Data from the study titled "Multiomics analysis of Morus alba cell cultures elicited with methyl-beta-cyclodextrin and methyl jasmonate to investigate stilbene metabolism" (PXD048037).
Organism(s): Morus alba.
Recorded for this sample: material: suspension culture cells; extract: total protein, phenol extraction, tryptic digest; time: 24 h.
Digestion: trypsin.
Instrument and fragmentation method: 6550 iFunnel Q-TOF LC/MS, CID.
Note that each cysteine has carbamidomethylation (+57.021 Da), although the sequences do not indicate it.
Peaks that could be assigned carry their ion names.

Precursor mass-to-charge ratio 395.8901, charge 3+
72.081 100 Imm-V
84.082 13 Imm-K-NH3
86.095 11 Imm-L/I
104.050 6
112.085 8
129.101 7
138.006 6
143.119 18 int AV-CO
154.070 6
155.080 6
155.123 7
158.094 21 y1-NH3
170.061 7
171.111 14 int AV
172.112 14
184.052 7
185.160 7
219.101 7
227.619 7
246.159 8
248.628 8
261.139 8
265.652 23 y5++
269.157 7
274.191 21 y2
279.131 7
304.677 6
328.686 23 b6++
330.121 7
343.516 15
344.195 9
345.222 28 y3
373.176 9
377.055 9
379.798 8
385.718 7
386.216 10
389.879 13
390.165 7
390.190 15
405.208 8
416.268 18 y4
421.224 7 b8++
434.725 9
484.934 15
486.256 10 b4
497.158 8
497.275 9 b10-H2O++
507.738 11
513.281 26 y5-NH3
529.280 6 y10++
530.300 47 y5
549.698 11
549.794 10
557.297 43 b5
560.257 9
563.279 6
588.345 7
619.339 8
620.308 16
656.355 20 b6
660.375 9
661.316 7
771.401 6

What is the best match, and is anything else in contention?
{"KIEDAVNAAVR": "99%"}

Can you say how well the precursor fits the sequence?
m/z calculated: 395.8911. Resulting error: -2.4 ppm.